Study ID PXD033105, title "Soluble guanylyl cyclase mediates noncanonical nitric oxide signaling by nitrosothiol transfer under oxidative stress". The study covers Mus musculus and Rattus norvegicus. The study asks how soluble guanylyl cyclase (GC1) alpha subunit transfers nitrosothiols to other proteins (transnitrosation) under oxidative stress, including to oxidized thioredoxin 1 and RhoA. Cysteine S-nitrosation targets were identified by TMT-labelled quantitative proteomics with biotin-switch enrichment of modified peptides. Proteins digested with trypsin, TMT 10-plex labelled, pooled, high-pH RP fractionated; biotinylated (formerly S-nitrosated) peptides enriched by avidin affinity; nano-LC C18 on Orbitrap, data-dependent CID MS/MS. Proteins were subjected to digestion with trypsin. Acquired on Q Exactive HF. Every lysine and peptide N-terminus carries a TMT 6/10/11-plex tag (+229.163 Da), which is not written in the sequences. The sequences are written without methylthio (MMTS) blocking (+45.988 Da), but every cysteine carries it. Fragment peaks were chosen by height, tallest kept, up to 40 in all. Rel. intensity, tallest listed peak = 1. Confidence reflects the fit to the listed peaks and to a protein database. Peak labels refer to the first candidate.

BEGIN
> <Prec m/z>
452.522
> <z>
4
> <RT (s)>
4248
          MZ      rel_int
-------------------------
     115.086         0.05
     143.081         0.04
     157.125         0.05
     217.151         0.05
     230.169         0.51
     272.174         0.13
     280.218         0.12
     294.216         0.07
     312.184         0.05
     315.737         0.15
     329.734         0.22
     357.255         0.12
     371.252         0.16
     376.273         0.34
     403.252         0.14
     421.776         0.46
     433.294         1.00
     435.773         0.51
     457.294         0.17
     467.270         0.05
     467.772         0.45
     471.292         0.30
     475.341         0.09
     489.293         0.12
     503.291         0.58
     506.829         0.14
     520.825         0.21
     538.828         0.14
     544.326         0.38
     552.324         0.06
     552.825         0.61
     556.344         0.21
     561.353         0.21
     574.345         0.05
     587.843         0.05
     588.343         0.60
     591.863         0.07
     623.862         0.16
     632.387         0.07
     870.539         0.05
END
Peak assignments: {"115.09": "AA-CO internal", "143.08": "AA internal", "217.15": "y2++", "230.17": "whole tag", "294.22": "b1++", "329.73": "b2++", "376.27": "y1", "403.25": "b3++", "433.29": "y2", "467.77": "b4++", "503.29": "b5++", "544.33": "y3-NH3", "552.83": "b6++", "561.35": "y3", "588.34": "b7++", "623.86": "b8++", "632.39": "y4", "870.54": "b4-CH4SO"}
Candidate: KAM(+15.99)EAVAAQGK
ID confidence: very high
Modifications: oxidation on M3
Theoretical neutral mass: 1806.0642 Da
Explained intensity: 62%
Backbone bonds with an ion: 10 of 10
Precursor neutral mass: 1806.059 Da
Order taken from the database: none